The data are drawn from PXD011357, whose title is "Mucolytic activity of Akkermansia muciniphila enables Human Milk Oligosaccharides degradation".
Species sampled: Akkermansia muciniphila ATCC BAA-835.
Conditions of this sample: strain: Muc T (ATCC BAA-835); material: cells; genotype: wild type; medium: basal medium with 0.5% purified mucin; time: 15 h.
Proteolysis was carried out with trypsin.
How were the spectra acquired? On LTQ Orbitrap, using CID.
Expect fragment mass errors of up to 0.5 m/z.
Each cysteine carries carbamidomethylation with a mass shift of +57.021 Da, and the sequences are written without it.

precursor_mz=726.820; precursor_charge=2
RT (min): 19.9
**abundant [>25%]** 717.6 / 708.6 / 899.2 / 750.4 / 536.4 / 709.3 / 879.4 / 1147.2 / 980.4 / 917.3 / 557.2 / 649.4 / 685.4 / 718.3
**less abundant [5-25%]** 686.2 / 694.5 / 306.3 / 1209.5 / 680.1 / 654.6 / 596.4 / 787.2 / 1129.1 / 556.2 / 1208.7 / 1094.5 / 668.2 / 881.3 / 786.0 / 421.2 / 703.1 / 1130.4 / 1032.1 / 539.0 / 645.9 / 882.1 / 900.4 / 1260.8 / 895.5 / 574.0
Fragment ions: y2 +MR = 306.3, y3 +D = 421.2, y4 +D = 536.4, y5 +I = 649.4, y6 +T = 750.4, y7 +E = 879.4, y8 +T = 980.4, y9 +N = 1094.5, y10 +D = 1209.5, b9 = 917.3, b6-H2O = 556.2, b6-NH3 = 557.2, b7-H2O = 685.4, b8-NH3 = 787.2, p-H2O++ = 717.6
Assignment: GSVDNTETIDDMR 99%
Mods: none; Intensity explained: 49%; Backbone bonds with an ion: 9 of 12; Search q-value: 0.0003; Protein match: Elongation factor 4 (lepA, B2UQX7); Protein positions: 429-441; Taxon: Akkermansia muciniphila